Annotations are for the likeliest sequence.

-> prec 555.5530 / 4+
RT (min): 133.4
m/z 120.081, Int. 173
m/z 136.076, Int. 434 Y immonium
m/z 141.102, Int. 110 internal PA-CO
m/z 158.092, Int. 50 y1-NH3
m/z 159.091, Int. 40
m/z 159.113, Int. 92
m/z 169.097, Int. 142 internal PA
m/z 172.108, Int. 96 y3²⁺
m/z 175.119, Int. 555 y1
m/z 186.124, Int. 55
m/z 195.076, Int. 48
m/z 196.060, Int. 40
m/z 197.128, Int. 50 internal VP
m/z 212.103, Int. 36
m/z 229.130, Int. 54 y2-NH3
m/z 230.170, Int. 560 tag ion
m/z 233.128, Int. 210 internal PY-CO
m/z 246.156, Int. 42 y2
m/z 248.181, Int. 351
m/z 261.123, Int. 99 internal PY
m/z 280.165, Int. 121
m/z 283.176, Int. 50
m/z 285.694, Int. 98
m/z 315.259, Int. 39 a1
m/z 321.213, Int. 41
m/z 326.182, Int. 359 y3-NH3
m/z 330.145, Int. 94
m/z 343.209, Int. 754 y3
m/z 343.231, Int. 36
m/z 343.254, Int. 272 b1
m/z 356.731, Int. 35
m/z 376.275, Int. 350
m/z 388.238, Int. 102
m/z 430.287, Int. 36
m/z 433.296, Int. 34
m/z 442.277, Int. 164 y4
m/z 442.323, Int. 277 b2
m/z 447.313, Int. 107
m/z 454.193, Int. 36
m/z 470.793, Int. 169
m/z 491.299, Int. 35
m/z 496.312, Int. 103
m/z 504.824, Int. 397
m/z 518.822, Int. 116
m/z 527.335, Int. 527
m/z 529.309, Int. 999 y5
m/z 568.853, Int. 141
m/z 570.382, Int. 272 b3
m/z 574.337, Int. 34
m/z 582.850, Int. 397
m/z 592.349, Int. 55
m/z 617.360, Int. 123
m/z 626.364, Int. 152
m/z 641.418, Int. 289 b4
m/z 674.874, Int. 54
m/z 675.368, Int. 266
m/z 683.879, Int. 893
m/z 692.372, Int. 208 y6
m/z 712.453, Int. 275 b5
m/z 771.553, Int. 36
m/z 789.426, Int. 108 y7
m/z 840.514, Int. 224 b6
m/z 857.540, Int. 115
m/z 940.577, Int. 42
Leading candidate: [+229.1629]-LVQAAQM[+15.9949]LQSDPYSVPAR
Estimated confidence: 0.90
PTMs: a TMT 6/10/11-plex tag on the N-terminus and oxidation on M7
Elemental formula: C94[13C]4H160N25[15N]O30S
Mass error: +9.5 ppm
Cleavages seen: 13 of 17
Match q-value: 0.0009
Protein's organism: Homo sapiens

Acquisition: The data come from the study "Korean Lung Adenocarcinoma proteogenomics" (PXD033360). The specimen is from Homo sapiens. Recorded for this sample: material: lung tissue; clinical group: never-smoker lung adenocarcinoma without EGFR or ALK alteration; extract: tryptic peptides, high-pH reversed-phase fraction, global proteome; fraction: 10. Digestion was done with trypsin. Instrument: Q Exactive, HCD.